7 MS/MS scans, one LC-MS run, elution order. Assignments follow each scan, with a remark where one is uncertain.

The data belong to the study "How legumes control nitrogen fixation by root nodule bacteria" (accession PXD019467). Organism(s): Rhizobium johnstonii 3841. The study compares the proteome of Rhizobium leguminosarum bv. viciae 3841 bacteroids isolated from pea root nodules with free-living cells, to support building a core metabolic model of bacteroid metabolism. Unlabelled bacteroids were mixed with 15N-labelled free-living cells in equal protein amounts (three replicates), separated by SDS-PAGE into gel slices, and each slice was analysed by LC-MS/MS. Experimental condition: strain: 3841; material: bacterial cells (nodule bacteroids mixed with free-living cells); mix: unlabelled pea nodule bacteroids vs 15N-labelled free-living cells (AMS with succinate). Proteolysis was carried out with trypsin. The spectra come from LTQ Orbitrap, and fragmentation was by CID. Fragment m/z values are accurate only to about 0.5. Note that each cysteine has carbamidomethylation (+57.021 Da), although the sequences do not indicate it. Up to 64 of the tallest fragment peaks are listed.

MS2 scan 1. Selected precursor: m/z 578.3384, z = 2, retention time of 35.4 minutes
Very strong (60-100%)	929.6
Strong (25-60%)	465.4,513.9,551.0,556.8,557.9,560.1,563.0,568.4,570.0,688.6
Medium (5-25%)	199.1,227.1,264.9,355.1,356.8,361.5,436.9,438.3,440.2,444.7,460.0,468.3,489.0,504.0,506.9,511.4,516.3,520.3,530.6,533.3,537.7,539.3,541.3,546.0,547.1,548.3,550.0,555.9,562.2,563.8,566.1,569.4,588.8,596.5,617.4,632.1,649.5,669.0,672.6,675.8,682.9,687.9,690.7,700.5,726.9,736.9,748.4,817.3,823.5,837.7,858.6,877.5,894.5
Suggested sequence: LIAGIANAAVDK
How sure: 95%
Other possibilities: none
Formula: C51H90N14O16
Mass error: -3.2 ppm
Bonds covered: 7 of 11
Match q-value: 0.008
Identified fragments:
  361.5 y3
  617.4 y6
  688.6 y7
  858.6 y9
  929.6 y10
  465.4 y10++
  227.1 b2
  355.1 b4
  468.3 b5
  539.3 b6
  894.5 b10

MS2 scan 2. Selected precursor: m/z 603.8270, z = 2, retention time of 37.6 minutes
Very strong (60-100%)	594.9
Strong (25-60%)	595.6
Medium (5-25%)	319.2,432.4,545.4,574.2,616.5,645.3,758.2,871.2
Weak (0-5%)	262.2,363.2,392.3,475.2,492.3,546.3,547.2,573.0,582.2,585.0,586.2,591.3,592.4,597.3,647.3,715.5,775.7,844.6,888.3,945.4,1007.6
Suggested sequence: QAYEVALIGSR
How sure: 99%
Other possibilities: none
Formula: C53H87N15O17
Mass error: -0.8 ppm
Bonds covered: 8 of 10
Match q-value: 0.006
Identified fragments:
  262.2 y2
  319.2 y3
  432.4 y4
  545.4 y5
  616.5 y6
  715.5 y7
  844.6 y8
  1007.6 y9
  363.2 b3
  492.3 b4
  591.3 b5
  945.4 b9
  475.2 b4-NH3
  574.2 b5-NH3
  645.3 b6-NH3
  594.9 parent-H2O++
  546.3 y5 isotope

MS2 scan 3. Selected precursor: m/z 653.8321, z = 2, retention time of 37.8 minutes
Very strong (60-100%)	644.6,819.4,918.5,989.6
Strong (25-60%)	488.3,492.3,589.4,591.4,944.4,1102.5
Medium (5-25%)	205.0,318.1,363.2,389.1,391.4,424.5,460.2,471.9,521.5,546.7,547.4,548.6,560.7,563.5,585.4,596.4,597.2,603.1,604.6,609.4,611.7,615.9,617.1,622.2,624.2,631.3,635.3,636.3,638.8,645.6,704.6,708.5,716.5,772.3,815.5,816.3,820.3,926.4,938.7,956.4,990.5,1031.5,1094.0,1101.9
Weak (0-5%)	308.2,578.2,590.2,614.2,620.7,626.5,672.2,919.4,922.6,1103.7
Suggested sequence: GM[Oxidation]LAVDLVESEK
How sure: 99%
Other possibilities: none
Formula: C55H95N13O21S
Mass error: +0.8 ppm
Bonds covered: 9 of 11
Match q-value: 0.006
Identified fragments:
  363.2 y3
  492.3 y4
  591.4 y5
  704.6 y6
  819.4 y7
  918.5 y8
  989.6 y9
  1102.5 y10
  205.0 b2
  318.1 b3
  389.1 b4
  488.3 b5
  603.1 b6
  716.5 b7
  815.5 b8
  944.4 b9
  1031.5 b10
  585.4 b6-H2O
  926.4 b9-H2O
  460.2 a5 or y8++
  644.6 parent-H2O++
  816.3 b8 isotope
  820.3 y7 isotope
  919.4 y8 isotope
  990.5 y9 isotope
  1103.7 y10 isotope

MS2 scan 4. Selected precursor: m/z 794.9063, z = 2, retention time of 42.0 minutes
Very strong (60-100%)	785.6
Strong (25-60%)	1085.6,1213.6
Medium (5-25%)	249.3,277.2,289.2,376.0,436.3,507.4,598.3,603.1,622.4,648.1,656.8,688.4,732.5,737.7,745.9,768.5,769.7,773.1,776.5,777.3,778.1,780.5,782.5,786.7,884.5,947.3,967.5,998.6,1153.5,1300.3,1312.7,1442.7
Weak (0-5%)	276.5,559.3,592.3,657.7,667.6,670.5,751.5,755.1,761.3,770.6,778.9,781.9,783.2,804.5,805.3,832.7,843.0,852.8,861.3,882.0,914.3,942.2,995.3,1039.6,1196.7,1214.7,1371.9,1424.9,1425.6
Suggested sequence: LYVQSNVYDAFAAK
How sure: 99%
Other possibilities: none
Formula: C74H109N17O22
Mass error: +3.0 ppm
Bonds covered: 11 of 13
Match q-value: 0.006
Identified fragments:
  289.2 y3
  436.3 y4
  507.4 y5
  622.4 y6
  884.5 y8
  998.6 y9
  1085.6 y10
  1213.6 y11
  1312.7 y12
  656.8 y12++
  277.2 b2
  804.5 b7
  967.5 b8
  1153.5 b10
  1442.7 b13
  648.1 y12-H2O++
  688.4 b6-NH3
  249.3 a2
  776.5 a7
  1214.7 y11 isotope

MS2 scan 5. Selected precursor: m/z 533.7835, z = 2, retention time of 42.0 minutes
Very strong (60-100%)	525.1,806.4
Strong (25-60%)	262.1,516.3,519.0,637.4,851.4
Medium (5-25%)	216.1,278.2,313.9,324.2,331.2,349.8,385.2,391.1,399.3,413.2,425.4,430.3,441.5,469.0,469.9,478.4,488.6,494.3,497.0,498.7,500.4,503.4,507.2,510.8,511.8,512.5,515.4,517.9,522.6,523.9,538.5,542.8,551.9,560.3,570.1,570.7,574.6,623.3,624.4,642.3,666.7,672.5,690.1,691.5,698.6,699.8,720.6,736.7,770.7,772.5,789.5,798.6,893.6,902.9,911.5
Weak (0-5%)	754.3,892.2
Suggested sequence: TNDVVLFMK
How sure: 99%
Other possibilities: none
Formula: C48H79N11O14S
Mass error: -0.4 ppm
Bonds covered: 6 of 8
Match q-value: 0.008
Identified fragments:
  278.2 y2
  425.4 y3
  538.5 y4
  637.4 y5
  736.7 y6
  851.4 y7
  216.1 b2
  331.2 b3
  430.3 b4
  642.3 b6
  789.5 b7
  413.2 b4-NH3
  624.4 b6-H2O
  772.5 b7-NH3
  525.1 parent-H2O++

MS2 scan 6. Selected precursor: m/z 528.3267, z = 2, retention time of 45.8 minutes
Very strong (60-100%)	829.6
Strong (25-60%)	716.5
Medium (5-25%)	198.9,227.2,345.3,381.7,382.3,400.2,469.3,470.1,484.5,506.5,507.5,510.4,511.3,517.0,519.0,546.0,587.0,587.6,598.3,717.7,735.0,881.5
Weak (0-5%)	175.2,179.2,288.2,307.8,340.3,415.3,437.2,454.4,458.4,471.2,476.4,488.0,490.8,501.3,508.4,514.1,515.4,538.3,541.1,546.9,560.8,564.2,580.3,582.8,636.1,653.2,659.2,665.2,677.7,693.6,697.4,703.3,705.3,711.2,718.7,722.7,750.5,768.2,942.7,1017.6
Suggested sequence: ILLEEIGLR
How sure: 99%
Other possibilities: none
Formula: C48H86N12O14
Mass error: +0.2 ppm
Bonds covered: 8 of 8
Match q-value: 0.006
Identified fragments:
  175.2 y1
  288.2 y2
  345.3 y3
  458.4 y4
  587.6 y5
  716.5 y6
  829.6 y7
  942.7 y8
  227.2 b2
  340.3 b3
  469.3 b4
  598.3 b5
  881.5 b8
  580.3 b5-H2O
  693.6 b6-H2O
  750.5 b7-H2O
  519.0 parent-H2O++

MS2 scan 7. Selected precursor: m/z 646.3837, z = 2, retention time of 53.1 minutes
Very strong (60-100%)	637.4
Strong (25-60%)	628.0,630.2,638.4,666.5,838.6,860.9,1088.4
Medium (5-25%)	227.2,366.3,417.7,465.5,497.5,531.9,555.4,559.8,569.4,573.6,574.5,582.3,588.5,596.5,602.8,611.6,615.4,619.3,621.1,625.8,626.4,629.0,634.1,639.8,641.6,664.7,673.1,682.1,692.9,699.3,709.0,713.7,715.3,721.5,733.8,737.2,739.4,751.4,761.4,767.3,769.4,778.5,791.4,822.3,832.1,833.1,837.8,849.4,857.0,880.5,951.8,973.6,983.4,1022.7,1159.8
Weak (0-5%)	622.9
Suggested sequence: GLVAIVLATYSGK
How sure: 70%
Other possibilities: none
Identified fragments:
  555.4 y5
  626.4 y6
  739.4 y7
  951.8 y9
  1022.7 y10
  666.5 b7
  1088.4 b11
  721.5 y7-H2O
  838.6 y8 or b9
  637.4 parent-H2O++